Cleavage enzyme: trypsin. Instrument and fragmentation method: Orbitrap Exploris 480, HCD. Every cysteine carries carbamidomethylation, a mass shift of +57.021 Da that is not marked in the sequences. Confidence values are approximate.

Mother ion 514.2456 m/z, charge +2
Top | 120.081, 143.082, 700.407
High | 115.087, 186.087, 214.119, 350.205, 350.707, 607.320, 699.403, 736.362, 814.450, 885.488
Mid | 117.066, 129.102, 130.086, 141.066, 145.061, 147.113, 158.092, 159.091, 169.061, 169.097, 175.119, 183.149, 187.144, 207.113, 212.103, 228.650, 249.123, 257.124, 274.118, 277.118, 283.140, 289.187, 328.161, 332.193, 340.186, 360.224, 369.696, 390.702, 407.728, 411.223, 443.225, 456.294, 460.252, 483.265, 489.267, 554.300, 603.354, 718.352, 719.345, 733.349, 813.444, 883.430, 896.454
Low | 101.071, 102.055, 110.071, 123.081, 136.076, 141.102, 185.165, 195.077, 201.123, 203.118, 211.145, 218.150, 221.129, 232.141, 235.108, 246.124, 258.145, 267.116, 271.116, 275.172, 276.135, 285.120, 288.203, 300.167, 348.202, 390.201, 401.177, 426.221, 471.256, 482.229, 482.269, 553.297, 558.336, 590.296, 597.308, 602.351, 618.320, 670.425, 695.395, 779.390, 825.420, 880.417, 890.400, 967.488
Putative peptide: GSFEFQGQK
Chance of being right: 99%
Formula: C46H66N12O15 | Calculated monoisotopic mass: 1026.4771 Da | Precursor mass error: -0.4 ppm | Matched intensity: 27% | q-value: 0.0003 | Protein match: L-glutamate gamma-semialdehyde dehydrogenase (pruA, A0AA37BV03) | Protein positions: 319-327 | Protein's organism: Streptomyces albidoflavus
Ions assigned:
101.071: imm. Q
102.055: imm. E
117.066: a2
120.081: imm. F
129.102: y1-H2O
130.086: y1-NH3
145.061: b2
147.113: y1
258.145: y2-NH3
274.118: b3-H2O
275.172: y2
332.193: y3
443.225: y4-NH3
460.252: y4
590.296: y5-NH3
607.320: y5
718.352: y6-H2O
736.362: y6
883.430: y7
Another precursor seems to contribute: AAANPLEAAAK, charge 2, m/z 513.78; its peaks: b2 143.082, b3 214.119, y2 218.150, y3 289.187, b4 328.161, y4 360.224, y5 489.267, y6 602.351, y7 699.403, y8 813.444